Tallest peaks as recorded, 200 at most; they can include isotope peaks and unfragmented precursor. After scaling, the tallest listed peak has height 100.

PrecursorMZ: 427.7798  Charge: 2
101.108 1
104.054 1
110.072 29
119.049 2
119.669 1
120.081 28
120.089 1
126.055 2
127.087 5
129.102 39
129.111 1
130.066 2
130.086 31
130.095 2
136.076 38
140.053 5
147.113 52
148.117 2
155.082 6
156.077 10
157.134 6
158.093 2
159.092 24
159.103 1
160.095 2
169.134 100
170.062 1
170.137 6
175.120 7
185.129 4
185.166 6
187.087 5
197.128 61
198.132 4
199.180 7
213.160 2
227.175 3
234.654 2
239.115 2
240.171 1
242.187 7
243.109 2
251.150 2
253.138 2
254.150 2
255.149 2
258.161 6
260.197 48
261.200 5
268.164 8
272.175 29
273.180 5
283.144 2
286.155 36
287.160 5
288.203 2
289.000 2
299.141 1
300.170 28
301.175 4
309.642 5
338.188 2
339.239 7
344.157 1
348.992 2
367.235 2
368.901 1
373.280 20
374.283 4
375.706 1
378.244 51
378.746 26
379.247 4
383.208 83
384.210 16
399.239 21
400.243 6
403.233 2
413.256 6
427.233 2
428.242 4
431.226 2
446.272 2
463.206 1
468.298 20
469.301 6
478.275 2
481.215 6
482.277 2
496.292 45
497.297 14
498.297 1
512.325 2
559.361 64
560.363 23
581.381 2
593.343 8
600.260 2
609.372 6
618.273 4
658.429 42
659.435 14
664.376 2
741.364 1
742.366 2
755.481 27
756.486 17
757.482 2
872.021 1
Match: VPVWIIK
Estimated probability: 99%
Also possible: none found
Chemical formula: C44H71N9O8; Theoretical neutral mass: 853.5426 Da; Precursor error: +2.9 ppm; Bond coverage: 6 of 6; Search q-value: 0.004; Observed mass: 853.545 Da; Termini: one end was not made by the enzyme
Interpreted peaks: imm. K = 101.11, y1-H2O = 129.10, y1-NH3 = 130.09, y1 = 147.11, y1 isotope = 148.12, imm. W = 159.09, imm. W isotope = 160.10, a2 = 169.13, a2 isotope = 170.14, b2 = 197.13, b2 isotope = 198.13, internal II-CO = 199.18, internal II = 227.18, y2-H2O = 242.19, internal VW-CO = 258.16, y2 = 260.20, y2 isotope = 261.20, internal WI-CO = 272.18, internal WI-CO isotope = 273.18, internal VW = 286.16, internal VW isotope = 287.16, internal WI = 300.17, internal WI isotope = 301.18, y3 = 373.28, y3 isotope = 374.28, y6^2+ = 378.24, y6^2+ isotope = 378.75, y6^2+ 2nd isotope = 379.25, internal PVW = 383.21, internal PVW isotope = 384.21, internal VWI = 399.24, internal VWI isotope = 400.24, internal WII = 413.26, b4 = 482.28, internal PVWI = 496.29, internal PVWI isotope = 497.30, internal PVWI 2nd isotope = 498.30, internal VWII = 512.33, y4 = 559.36, y4 isotope = 560.36, internal PVWII = 609.37, y5 = 658.43, y5 isotope = 659.44, y6 = 755.48, y6 isotope = 756.49, y6 2nd isotope = 757.48

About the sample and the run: Taxon: Drosophila melanogaster. Sample conditions: strain: w1118; material: ovary; genotype: wild type (control); time: 3-5 days old; treatment: Nxf3 immunoprecipitation; extract: anti-Nxf3 immunoprecipitate, on-bead trypsin digest. The proteins had been digested by trypsin. Setup: Q Exactive HF, HCD.